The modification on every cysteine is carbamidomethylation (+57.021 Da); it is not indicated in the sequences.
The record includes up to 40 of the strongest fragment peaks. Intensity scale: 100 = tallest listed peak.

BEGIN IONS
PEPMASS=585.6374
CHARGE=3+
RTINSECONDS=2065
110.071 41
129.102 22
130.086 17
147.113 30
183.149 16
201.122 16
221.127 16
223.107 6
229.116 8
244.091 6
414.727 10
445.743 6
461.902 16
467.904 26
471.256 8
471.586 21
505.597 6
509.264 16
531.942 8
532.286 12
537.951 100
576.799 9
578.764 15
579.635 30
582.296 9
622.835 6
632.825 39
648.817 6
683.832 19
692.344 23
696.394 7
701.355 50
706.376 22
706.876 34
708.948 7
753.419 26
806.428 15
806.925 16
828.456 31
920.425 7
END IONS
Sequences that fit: {"[+42.0106]-TPLHTAAMHGHLEAVK": "99%"}
PTMs: acetylation on the N-terminus
Share of listed intensity explained: 60%
Backbone bonds with an ion: 9 of 15
Order taken from the database: A6-M8, H11-V15
Ions assigned: y(1) (147.11) | y(6) (696.39) | y(7) (753.42) | y(8)(2+) (445.74) | y(11)(2+) (582.30) | y(12)(2+) (632.83) | y(13)(2+) (701.36) | y(13)(3+) (467.90) | y(14)(3+) (505.60) | y(15)(2+) (806.43) | y(15)(3+) (537.95) | y(1)-H2O (129.10) | y(1)-NH3 (130.09) | y(13)-H2O(2+) (692.34) | b(2)-H2O (223.11) | parent-H2O(3+) (579.64) | immonium H (110.07) | y(15)(2+) iso1 (806.93)

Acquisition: Species of origin: Homo sapiens. Proteins were digested with trypsin. Spectra were acquired by HCD fragmentation.